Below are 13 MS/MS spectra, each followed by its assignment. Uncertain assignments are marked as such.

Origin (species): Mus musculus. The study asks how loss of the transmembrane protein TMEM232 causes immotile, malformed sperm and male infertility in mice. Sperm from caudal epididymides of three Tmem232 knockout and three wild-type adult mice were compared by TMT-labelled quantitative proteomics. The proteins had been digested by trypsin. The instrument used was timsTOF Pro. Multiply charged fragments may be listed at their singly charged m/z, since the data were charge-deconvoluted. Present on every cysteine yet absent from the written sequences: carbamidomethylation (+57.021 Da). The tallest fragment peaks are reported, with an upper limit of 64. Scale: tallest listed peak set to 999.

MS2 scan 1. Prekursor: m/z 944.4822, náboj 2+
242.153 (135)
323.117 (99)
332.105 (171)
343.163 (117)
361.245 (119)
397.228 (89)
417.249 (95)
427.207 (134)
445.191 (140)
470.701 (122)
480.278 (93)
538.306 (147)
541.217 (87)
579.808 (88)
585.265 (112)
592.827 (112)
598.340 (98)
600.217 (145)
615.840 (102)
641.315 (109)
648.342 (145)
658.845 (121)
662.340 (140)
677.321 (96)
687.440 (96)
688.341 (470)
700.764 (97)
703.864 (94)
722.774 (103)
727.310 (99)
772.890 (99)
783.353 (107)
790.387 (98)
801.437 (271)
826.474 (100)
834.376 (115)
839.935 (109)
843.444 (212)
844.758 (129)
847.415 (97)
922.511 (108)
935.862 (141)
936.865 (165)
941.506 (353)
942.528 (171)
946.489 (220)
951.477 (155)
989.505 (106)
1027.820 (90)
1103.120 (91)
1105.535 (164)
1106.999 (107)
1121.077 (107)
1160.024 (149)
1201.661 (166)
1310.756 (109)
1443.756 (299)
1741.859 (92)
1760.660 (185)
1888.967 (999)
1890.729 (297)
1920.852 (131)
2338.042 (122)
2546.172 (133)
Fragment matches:
m/z 941.506: y8
m/z 1443.756: y12
m/z 843.444: y14++
m/z 332.105: b3
m/z 1201.661: y10
m/z 445.191: b4
m/z 361.245: y3
m/z 834.376: b7
m/z 592.827: y10-NH3++
m/z 826.474: y7
m/z 1741.859: b15
Proposed peptide: SDEIQNFIDTLNHTLK (confidence 0.99)

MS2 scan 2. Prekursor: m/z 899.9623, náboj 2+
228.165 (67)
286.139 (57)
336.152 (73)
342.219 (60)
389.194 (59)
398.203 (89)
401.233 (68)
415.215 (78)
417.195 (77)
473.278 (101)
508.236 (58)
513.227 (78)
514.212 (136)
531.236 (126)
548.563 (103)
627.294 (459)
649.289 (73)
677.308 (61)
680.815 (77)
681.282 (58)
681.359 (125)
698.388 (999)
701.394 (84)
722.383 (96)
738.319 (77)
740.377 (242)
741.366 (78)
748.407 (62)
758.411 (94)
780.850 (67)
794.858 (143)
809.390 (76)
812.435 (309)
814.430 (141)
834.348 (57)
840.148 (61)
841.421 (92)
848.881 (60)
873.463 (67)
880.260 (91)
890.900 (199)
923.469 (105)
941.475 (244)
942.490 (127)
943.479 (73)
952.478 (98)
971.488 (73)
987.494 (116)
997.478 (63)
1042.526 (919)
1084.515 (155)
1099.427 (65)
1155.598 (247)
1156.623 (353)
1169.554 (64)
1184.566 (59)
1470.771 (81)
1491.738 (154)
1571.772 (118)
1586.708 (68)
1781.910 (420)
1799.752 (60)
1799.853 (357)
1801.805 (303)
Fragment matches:
m/z 698.388: y6
m/z 1042.526: y9
m/z 627.294: b6-NH3
m/z 812.435: y7
m/z 1155.598: y10
m/z 941.475: y8
m/z 740.377: b7-NH3
m/z 1084.515: b10-NH3
m/z 514.212: b5-NH3
m/z 531.236: b5
m/z 681.359: y6-NH3
m/z 1571.772: y14
m/z 987.494: b9
m/z 923.469: y8-H2O
m/z 473.278: y4
m/z 841.421: b8-NH3
m/z 398.203: b4-H2O
m/z 1470.771: y13
m/z 513.227: b5-H2O
m/z 417.195: int TSDL
Proposed peptide: QVTSDLLTENPQVAQR (confidence 0.99)

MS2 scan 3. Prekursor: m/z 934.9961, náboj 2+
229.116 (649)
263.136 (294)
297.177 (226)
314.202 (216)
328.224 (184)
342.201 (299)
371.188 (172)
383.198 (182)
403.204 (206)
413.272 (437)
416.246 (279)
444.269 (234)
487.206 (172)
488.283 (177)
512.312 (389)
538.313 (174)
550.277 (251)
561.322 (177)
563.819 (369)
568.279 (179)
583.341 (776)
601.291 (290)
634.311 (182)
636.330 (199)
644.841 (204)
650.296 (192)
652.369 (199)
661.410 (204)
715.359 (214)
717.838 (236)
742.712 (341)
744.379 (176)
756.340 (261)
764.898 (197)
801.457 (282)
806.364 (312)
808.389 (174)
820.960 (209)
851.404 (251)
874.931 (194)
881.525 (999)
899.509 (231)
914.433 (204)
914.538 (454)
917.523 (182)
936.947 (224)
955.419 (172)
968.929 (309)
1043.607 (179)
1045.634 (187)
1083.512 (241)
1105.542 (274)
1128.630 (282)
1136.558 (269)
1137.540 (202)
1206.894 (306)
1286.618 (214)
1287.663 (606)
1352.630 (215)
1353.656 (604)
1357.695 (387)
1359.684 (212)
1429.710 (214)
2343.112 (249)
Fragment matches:
m/z 583.341: b6
m/z 229.116: b2
m/z 914.538: y8
m/z 512.312: b5
m/z 1357.695: y12
m/z 563.819: y10++
m/z 342.201: b3
m/z 801.457: y7
m/z 314.202: a3
Proposed peptide: DLLVAACPDLQLQGLSR (confidence 0.90)

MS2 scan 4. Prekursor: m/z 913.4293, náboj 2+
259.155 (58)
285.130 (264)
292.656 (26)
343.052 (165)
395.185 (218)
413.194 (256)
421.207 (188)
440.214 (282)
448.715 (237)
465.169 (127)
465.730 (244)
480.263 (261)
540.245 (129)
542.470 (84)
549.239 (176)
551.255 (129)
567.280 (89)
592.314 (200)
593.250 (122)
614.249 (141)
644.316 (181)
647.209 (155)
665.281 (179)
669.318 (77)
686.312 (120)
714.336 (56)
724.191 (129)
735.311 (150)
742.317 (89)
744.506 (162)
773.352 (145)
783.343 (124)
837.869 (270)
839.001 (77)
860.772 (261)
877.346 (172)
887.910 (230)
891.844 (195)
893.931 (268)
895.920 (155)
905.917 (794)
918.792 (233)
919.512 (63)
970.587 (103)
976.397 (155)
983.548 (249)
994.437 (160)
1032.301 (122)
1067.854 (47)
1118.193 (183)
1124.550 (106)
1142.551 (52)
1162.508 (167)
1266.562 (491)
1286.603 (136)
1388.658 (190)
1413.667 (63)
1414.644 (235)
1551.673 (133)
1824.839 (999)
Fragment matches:
m/z 440.214: b7-NH3++
m/z 285.130: b2
m/z 413.194: b3
m/z 448.715: b7++
m/z 395.185: b3-H2O
m/z 421.207: y3-H2O
m/z 994.437: b8-NH3
m/z 783.343: b6
m/z 567.280: y4
m/z 669.318: b5
m/z 1413.667: y11
m/z 714.336: y5
Proposed peptide: FHQQQNLDTFQYEK (confidence 0.99)

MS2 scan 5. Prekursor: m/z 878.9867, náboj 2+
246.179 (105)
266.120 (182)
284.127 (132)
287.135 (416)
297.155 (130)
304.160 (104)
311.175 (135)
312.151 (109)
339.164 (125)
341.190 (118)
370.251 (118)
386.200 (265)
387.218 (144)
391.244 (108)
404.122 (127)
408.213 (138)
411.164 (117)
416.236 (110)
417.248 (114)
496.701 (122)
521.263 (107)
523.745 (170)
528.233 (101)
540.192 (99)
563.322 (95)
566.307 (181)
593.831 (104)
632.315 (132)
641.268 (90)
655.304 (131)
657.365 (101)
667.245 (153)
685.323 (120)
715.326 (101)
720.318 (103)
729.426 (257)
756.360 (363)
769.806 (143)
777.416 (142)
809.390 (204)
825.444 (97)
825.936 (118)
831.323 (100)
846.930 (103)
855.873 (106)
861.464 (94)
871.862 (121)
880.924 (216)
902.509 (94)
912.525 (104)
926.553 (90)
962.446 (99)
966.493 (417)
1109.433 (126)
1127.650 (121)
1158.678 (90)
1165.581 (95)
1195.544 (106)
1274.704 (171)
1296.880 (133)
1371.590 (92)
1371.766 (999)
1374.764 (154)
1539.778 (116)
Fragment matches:
m/z 1371.766: y14
m/z 287.135: b4
m/z 386.200: b5
m/z 729.426: y8
m/z 1274.704: y13
m/z 1127.650: y12
m/z 246.179: y2
Proposed peptide: SAGAVPFSPTLGQIGGAVK (confidence 0.90)

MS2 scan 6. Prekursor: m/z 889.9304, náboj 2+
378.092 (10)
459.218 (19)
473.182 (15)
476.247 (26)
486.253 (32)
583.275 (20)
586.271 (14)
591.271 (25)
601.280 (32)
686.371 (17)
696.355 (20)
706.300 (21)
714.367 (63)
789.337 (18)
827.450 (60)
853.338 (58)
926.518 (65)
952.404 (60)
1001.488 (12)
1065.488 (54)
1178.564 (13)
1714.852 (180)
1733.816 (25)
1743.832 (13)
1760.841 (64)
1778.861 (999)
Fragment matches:
m/z 926.518: b8
m/z 714.367: b6
m/z 827.450: b7
m/z 952.404: y8
m/z 853.338: y7
m/z 1065.488: y9
m/z 601.280: b5
m/z 486.253: b4
m/z 476.247: y4
m/z 591.271: y5
m/z 706.300: y6
m/z 583.275: b5-H2O
m/z 696.355: b6-H2O
m/z 459.218: y4-NH3
m/z 789.337: y7-CH4SO
m/z 686.371: a6
m/z 1178.564: y10
m/z 1001.488: y9-CH4SO
Proposed peptide: KLEDDILVM(ox)DDQNSK (confidence 0.99)

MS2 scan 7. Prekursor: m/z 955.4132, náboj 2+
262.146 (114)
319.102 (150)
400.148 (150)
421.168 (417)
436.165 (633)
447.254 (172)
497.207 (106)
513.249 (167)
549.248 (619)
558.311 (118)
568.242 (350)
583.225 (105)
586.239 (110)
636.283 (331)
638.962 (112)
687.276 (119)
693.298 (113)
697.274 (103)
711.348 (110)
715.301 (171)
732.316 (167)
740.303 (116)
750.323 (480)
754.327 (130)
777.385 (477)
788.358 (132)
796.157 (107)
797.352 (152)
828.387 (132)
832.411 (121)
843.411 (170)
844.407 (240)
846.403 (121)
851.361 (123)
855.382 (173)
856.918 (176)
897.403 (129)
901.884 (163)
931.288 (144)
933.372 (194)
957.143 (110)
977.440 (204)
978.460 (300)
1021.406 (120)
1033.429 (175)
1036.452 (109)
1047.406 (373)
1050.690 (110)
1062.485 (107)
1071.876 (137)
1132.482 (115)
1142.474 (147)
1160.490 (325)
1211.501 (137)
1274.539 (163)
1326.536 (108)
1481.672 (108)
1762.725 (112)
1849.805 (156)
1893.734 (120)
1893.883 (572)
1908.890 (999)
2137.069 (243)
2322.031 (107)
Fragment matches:
m/z 436.165: y4
m/z 549.248: y5
m/z 750.323: y7
m/z 421.168: b4
m/z 1047.406: b9
m/z 568.242: b5
m/z 636.283: y6
m/z 1160.490: b10
m/z 977.440: y9
m/z 933.372: b8
m/z 732.316: y7-H2O
m/z 1274.539: b11
m/z 1142.474: b10-H2O
Proposed peptide: GEYAFDSYNINSISDSQ (confidence 0.99)

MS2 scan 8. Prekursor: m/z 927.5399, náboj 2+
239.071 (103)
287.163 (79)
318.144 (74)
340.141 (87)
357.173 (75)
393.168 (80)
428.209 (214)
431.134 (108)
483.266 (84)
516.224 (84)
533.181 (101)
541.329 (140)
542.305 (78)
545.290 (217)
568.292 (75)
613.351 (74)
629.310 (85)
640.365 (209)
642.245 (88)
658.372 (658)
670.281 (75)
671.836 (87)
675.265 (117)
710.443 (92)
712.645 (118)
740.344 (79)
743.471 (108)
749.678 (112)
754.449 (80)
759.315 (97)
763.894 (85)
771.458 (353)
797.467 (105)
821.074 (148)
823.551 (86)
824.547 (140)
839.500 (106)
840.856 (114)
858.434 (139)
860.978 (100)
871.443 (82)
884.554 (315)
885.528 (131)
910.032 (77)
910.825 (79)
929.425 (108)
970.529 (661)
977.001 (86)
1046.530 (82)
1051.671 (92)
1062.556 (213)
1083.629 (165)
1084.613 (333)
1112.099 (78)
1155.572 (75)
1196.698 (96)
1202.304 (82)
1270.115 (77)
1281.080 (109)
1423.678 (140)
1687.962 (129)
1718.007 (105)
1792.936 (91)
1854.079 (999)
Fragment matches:
m/z 970.529: y8
m/z 658.372: b6
m/z 771.458: b7
m/z 545.290: b5
m/z 428.209: b4-H2O
m/z 640.365: b6-H2O
m/z 1196.698: y10
m/z 542.305: y9++
Proposed peptide: TKTDVLILPEAVQWIK (confidence 0.90)

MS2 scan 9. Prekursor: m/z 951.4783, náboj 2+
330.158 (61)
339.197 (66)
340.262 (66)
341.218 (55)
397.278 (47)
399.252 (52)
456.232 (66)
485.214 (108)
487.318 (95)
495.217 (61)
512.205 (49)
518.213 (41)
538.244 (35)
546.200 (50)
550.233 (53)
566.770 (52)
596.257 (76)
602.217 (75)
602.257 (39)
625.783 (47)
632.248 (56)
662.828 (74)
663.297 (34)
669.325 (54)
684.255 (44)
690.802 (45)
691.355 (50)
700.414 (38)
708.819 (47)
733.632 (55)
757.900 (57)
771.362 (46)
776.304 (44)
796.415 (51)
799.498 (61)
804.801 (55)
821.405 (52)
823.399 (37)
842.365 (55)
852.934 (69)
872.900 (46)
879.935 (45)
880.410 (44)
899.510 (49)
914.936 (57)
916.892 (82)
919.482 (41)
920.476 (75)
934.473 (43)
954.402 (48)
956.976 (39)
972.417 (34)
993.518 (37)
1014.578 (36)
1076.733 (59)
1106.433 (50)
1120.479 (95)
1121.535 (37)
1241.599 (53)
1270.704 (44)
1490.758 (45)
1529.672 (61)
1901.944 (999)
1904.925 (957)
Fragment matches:
m/z 1901.944: prec
m/z 485.214: b5
m/z 487.318: y4
m/z 799.498: y7
m/z 632.248: b6
Proposed peptide: GPMQAM(ox)NEIDAQLLLNK (confidence 0.90)

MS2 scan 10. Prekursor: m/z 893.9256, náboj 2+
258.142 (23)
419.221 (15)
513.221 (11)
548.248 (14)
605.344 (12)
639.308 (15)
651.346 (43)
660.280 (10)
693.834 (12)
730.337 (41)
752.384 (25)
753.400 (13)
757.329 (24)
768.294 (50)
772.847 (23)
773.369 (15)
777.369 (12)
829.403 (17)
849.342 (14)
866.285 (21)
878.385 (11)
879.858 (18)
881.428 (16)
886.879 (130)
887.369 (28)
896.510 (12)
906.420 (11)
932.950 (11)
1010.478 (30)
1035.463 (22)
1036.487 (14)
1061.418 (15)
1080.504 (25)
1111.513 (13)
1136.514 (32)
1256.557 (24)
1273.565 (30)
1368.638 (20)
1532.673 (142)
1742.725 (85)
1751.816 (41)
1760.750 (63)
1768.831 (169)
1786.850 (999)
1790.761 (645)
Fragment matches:
m/z 1786.850: prec
m/z 651.346: b6
m/z 1136.514: y10
m/z 1010.478: b9
m/z 1273.565: y11
m/z 752.384: b7
m/z 1256.557: y11-NH3
m/z 258.142: y2-NH3
m/z 1035.463: y9
m/z 1368.638: b12
m/z 829.403: y15++
m/z 881.428: b8
m/z 419.221: y4
m/z 1111.513: b10
m/z 693.834: y12++
m/z 777.369: y7
m/z 906.420: y8
Proposed peptide: ELGTLHTEETQEGSQK (confidence 0.90)

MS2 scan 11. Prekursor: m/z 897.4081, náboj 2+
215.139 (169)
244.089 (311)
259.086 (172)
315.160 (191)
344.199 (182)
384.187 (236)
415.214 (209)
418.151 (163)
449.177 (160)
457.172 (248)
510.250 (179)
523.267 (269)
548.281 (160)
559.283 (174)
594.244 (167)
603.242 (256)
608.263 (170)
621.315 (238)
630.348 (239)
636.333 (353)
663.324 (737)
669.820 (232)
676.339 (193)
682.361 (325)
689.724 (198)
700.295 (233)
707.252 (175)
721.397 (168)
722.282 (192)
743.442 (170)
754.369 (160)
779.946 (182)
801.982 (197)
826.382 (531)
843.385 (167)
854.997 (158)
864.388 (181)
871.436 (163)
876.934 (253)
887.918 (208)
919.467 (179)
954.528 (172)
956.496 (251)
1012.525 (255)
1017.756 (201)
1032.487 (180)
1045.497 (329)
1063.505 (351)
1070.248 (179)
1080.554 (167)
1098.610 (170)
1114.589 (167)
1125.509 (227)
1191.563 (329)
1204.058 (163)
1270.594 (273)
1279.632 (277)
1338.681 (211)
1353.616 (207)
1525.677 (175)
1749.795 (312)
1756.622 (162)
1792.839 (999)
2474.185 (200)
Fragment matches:
m/z 663.324: y5
m/z 826.382: y6
m/z 1191.563: y9
m/z 603.242: b5
Proposed peptide: ALEECFFAYCWAVK (confidence 0.60)

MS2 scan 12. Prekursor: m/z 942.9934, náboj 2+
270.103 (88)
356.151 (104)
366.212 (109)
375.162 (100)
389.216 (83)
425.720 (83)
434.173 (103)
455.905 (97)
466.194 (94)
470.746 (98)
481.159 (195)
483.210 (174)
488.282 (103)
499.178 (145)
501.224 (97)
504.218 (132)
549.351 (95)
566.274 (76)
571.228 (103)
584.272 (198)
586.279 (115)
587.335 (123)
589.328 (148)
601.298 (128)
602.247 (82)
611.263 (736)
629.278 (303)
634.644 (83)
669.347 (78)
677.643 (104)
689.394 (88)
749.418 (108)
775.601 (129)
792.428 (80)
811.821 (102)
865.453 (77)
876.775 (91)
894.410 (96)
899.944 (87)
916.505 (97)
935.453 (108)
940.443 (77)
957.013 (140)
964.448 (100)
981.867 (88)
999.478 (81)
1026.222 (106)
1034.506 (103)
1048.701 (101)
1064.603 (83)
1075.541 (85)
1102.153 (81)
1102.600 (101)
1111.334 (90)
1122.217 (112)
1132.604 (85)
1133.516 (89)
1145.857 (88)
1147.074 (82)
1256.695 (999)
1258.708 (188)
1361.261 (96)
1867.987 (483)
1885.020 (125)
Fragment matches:
m/z 1256.695: y11
m/z 629.278: b6
m/z 589.328: y5
m/z 499.178: b5-NH3
m/z 601.298: a6
m/z 488.282: y4
m/z 894.410: b8-H2O
m/z 270.103: b3-NH3
Proposed peptide: QSADNLPWGTLLTEALR (confidence 0.60)

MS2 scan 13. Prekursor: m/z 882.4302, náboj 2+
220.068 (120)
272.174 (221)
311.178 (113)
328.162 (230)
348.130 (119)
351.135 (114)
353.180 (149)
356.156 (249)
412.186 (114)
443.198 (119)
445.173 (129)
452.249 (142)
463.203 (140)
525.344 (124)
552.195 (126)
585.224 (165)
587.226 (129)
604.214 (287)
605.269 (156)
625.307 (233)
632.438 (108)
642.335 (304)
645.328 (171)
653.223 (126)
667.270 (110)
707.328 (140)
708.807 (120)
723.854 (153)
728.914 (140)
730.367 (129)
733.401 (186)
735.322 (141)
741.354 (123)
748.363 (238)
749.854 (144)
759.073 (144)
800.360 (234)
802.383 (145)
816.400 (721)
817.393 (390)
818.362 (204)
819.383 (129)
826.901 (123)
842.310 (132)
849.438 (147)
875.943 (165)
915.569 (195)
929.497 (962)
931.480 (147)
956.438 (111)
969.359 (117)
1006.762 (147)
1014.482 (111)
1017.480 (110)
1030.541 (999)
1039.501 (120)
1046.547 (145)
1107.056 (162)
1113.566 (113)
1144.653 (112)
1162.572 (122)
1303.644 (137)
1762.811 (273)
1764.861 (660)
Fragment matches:
m/z 1030.541: y9
m/z 929.497: y8
m/z 816.400: y7
m/z 642.335: y5
m/z 356.156: b3-H2O
m/z 625.307: y5-NH3
m/z 272.174: y2
m/z 1303.644: y11
m/z 443.198: b4-H2O
m/z 1017.480: b9-H2O
Proposed peptide: EPFSCLTISSPCLPR (confidence 0.90)